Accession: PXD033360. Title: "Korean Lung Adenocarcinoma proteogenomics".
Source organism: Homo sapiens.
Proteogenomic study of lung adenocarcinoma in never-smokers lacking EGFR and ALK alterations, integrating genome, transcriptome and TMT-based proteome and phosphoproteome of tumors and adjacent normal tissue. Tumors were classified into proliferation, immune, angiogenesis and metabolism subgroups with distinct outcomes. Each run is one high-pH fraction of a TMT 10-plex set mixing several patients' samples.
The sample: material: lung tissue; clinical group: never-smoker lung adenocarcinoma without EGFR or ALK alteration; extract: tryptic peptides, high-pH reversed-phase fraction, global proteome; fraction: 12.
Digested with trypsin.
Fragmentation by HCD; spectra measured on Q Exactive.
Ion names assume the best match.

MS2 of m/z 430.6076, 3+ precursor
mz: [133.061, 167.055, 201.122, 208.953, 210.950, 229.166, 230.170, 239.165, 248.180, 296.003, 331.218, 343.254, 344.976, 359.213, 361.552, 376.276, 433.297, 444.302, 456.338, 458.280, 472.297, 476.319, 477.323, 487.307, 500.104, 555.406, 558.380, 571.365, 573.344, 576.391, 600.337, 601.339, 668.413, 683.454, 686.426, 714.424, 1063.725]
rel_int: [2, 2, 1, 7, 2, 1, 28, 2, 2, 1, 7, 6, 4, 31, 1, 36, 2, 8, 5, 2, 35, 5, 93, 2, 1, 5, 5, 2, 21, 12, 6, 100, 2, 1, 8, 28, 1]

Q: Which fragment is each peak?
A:
- int(VT), 201.122
- tag ion, 230.170
- y2++, 239.165
- a1, 331.218
- b1, 359.213
- y1, 376.276
- a2, 444.302
- b2, 472.297
- y2, 477.323
- y3-H2O, 558.380
- a3, 573.344
- y3, 576.391
- b3, 601.339
- a4, 686.426
- b4, 714.424

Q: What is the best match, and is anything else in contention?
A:
- (tmt)-ELELVTK(tmt) (good)

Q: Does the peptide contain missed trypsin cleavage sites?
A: It has none.